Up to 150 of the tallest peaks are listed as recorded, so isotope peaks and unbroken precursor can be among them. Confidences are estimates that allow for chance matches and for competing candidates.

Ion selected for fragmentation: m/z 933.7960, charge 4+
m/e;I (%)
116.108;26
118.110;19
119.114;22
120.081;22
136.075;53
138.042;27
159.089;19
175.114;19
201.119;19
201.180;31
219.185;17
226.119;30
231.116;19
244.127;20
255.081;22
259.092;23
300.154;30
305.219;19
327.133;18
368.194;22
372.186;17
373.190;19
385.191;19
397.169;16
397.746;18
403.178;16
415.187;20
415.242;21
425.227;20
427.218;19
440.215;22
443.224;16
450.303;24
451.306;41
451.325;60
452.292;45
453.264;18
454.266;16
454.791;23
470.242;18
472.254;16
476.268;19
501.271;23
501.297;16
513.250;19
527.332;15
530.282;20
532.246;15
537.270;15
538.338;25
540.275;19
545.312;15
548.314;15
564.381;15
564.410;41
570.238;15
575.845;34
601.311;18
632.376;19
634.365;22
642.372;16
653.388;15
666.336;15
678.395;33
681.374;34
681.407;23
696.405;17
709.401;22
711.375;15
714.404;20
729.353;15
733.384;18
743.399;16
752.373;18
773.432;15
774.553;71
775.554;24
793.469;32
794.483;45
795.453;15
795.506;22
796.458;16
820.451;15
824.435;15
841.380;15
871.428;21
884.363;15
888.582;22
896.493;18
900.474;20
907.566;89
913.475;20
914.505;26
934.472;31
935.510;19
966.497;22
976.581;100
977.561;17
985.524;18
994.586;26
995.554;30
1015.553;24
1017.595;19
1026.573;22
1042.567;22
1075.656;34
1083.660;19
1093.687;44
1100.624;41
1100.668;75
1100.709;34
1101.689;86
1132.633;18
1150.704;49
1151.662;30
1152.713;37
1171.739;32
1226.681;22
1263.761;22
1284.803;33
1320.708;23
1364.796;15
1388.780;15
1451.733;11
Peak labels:
| m/z | ion |
|---|---|
| 451.33 | y1 +K[iTRAQ8plex] |
| 564.41 | y2 +L |
| 774.55 | y4 +PL |
| 888.58 | y5 +N |
| 1100.67 | y7 +PD |
| 1284.80 | y9 +LA |
| 452.29 | b1 +[iTRAQ8plex]-F |
| 681.37 | b3 +TQ |
| 794.48 | b4 +I |
| 907.57 | b5 +L |
| 994.59 | b6 +S |
| 1093.69 | b7 +V |
| 1150.70 | b8 +G |
| 1263.76 | b9 +I |
| 1083.66 | y7-NH3 |
| 1226.68 | y22-NH3 2+ |
| 976.58 | b6-H2O |
| 977.56 | b6-NH3 |
| 1075.66 | b7-H2O |
| 653.39 | a3 |
| 327.13 | PDN internal |
| 373.19 | PQF internal |
| 440.22 | DNPL internal |
| 537.27 | PDNPL internal |
| 116.11 | reporter |
| 118.11 | reporter |
| 119.11 | reporter |
| 775.55 | y4 13C |
Proposed sequence: [iTRAQ8plex]-FTQILSVGIGGSALGPQFVAEALAPDNPLLK[iTRAQ8plex], 0.90
Modified residues: an iTRAQ 8-plex tag on the N-terminus and an iTRAQ 8-plex tag on K31
Precursor error: +11.4 ppm
Cleavages seen: 14 of 30
Precursor neutral mass: 3731.155 Da
Order taken from the database: T2-Q3, G10-A22, L23-A24, P25-D26, P28-L29

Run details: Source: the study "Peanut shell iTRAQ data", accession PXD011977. Species: Arachis hypogaea. Sample details: run type: fraction series; material: shell; extract: high-pH reversed-phase peptide fraction; itraq channels: mixed treatment conditions. Digestion of the proteins employed trypsin. Instrument: TripleTOF 5600.